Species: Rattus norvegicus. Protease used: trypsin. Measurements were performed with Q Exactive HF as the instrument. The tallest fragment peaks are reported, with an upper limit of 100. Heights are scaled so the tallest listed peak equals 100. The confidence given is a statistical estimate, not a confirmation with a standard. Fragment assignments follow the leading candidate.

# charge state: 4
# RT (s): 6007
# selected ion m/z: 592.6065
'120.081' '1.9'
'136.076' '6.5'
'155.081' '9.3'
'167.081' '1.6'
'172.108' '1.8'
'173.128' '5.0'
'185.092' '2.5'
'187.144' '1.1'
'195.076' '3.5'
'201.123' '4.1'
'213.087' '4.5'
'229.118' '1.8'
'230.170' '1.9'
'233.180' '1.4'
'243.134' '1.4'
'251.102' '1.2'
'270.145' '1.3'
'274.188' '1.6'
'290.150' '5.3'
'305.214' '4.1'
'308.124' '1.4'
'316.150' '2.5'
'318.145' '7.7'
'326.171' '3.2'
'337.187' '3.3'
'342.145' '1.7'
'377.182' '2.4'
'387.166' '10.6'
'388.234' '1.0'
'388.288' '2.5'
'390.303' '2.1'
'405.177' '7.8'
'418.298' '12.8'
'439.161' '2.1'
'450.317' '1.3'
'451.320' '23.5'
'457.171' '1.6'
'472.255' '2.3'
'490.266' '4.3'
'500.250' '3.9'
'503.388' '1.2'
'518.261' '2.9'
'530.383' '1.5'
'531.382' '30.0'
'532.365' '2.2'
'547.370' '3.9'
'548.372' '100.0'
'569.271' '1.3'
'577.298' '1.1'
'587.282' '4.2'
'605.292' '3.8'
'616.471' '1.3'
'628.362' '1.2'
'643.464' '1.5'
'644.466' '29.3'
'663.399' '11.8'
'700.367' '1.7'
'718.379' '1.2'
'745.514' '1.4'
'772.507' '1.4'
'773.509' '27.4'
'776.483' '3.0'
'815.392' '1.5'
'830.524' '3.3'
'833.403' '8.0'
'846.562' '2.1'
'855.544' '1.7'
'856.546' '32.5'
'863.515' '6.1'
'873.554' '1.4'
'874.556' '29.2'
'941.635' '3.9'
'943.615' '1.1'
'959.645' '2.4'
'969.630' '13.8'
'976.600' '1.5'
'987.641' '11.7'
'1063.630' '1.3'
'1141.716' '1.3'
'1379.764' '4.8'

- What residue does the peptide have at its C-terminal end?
  Lysine (K)

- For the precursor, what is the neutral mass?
  Neutral mass: 2366.397 Da; formula: (m/z − 1.00728) × 4.

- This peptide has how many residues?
  16 residues in total.

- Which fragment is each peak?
  548.372 -> y2, 856.546 -> b5-H2O, 531.382 -> b2, 644.466 -> b3, 874.556 -> b5, 773.509 -> b4, 451.320 -> y1, 969.630 -> b6-H2O, 418.298 -> b1, 663.399 -> y3, 987.641 -> b6, 155.081 -> int PG, 405.177 -> int PGYS, 318.145 -> int PGY, 136.076 -> imm(Y), 863.515 -> y5, 173.128 -> int SL-CO, 213.087 -> int DP, 305.214 -> whole tag, 201.123 -> int SL, 605.292 -> int PGYSLS, 326.171 -> int LDP, 776.483 -> y4, 518.261 -> int PGYSL, 185.092 -> int DP-CO, 316.150 -> int SLD, 959.645 -> a6, 846.562 -> a5, 390.303 -> a1, 229.118 -> int LD, 976.600 -> y6, 308.124 -> int GYS, 243.134 -> int LE, 745.514 -> a4, 616.471 -> a3, 1141.716 -> b8, 1063.630 -> y7, 503.388 -> a2, 251.102 -> int YS

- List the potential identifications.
  [+304.2071]-LLLETLPGYSLSLDPK[+304.2071] - 99%

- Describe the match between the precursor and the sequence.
  Taking 592.6062 as the calculated m/z, the error equals +0.5 ppm.

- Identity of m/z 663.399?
  m/z 663.399 is y3: the last 3 residues (DPK), charge 1+.

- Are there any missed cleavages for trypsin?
  The peptide contains none.